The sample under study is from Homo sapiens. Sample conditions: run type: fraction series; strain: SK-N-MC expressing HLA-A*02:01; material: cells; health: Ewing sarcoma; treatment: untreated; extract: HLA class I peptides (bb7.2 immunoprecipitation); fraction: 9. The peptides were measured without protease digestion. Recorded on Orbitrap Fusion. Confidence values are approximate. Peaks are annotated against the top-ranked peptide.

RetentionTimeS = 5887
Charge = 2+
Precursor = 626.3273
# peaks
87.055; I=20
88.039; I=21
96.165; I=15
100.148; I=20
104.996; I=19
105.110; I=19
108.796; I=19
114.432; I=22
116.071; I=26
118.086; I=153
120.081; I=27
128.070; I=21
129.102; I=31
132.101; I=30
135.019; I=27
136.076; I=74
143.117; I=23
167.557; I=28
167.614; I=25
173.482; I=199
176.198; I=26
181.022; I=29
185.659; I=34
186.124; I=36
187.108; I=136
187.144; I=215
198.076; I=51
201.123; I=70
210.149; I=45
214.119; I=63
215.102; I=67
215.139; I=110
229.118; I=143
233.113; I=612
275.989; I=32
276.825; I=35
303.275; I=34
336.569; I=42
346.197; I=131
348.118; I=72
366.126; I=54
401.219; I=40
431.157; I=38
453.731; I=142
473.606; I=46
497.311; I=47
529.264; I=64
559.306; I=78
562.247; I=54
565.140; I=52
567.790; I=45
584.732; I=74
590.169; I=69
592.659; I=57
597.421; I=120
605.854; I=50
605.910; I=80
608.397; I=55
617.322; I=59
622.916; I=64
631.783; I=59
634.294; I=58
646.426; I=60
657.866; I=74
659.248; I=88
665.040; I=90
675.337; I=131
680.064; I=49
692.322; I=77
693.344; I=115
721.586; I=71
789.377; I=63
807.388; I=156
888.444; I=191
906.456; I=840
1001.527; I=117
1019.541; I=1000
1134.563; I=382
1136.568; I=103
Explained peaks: b(9) (1019.541) | b(8) (906.456) | y(2) (233.113) | b(10) (1134.563) | a(2) (187.144) | b(8)-H2O (888.444) | b(7) (807.388) | y(1) (118.086) | int(ID) (229.118) | y(3) (346.197) | b(6)-H2O (675.337) | b(9)-H2O (1001.527) | b(6) (693.344) | b(2) (215.139) | y(5) (559.306) | imm Y (136.076) | int(SI) (201.123) | y(2)-H2O (215.102) | int(NV) (214.119) | b(7)-H2O (789.377) | parent-H2O++ (617.322) | b(5)-H2O (562.247) | int(NV-CO) (186.124) | imm D (88.039) | imm N (87.055)
Assignment: TLYDSINVIDV, very high
Calculated monoisotopic mass: 1250.6394 Da | Error: +0.5 ppm | Protein's organism: Homo sapiens | Neutral mass: 1250.640 Da | Residues whose order the peaks leave open: T1-L2, Y3-I6